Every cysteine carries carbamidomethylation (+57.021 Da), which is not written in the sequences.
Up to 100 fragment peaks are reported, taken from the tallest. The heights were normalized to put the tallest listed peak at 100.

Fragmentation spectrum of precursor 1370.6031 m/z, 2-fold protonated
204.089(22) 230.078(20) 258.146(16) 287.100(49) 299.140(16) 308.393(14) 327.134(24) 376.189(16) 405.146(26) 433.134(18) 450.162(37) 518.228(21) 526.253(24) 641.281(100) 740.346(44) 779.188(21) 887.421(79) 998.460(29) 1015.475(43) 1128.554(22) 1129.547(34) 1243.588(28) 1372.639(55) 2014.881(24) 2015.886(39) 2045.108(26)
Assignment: NGDYYLANDDNIEDIQFVDSYEK
Certainty: 99%
Elemental formula: C120H170N28O46 | Precursor error: +3.4 ppm | Explained intensity: 79% | Order not fixed by the main ion series: N1-D3, Y5-L6, A7-I12, S20-K23
Assignments:
mz,ion
526.253,y4
641.281,y5
740.346,y6
887.421,y7
1015.475,y8
1128.554,y9
1243.588,y10
1372.639,y11
2014.881,y17
287.100,b3
450.162,b4
258.146,y2-H2O
998.460,y8-NH3
433.134,b4-NH3
230.078,ND internal
299.140,YY-CO internal
327.134,YY internal
2015.886,y17 M+1

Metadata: The analysed material came from Galleria mellonella. Experimental condition: material: saliva; time: larva; medium: beeswax. Proteins were proteolysed with trypsin. The peptides were measured on Q Exactive HF.